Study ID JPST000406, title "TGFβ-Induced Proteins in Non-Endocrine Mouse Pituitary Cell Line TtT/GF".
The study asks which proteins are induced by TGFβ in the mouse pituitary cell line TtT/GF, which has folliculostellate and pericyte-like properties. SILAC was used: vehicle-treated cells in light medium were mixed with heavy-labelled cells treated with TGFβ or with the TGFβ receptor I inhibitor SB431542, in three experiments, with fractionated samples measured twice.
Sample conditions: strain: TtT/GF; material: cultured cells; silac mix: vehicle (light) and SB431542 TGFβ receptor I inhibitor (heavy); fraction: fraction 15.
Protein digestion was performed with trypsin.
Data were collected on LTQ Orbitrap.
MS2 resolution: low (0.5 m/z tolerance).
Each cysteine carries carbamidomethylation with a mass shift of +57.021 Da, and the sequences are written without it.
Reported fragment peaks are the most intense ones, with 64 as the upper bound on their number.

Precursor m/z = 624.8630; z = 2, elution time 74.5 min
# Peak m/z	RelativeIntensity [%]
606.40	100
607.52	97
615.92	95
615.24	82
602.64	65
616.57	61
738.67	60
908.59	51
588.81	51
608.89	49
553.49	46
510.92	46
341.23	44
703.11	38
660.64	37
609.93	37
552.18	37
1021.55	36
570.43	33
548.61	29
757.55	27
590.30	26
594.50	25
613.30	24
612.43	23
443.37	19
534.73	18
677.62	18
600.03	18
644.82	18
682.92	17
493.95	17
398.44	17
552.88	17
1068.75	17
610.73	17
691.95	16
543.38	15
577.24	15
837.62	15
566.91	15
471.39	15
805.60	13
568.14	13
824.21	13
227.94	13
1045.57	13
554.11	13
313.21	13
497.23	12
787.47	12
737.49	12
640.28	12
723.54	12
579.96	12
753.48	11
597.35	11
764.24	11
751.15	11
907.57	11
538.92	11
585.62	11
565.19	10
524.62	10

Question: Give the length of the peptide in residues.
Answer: Residue count: 11.

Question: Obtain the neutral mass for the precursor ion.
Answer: Multiplying (m/z − 1.00728) by 2 gives a neutral mass of 1247.711 Da.

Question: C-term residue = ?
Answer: R, that is, arginine.

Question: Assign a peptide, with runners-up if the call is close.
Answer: NLLGLGQQMLR(+6) - almost certain

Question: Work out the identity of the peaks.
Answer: y4 (553.49), y6 (738.67), y8 (908.59), y9 (1021.55), b3 (341.23), b4 (398.44), b10 (1068.75), a3 (313.21), parent-H2O 2+ (615.92)

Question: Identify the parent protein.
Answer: High affinity cationic amino acid transporter 1 (Slc7a1, Q09143), residues 5 to 15.

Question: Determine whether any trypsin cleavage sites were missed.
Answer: Zero.

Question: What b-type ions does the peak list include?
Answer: b3, b4 and b10.

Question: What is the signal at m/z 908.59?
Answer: That peak, m/z 908.59, is y8: the last 8 residues (GLGQQMLR), charge 1+.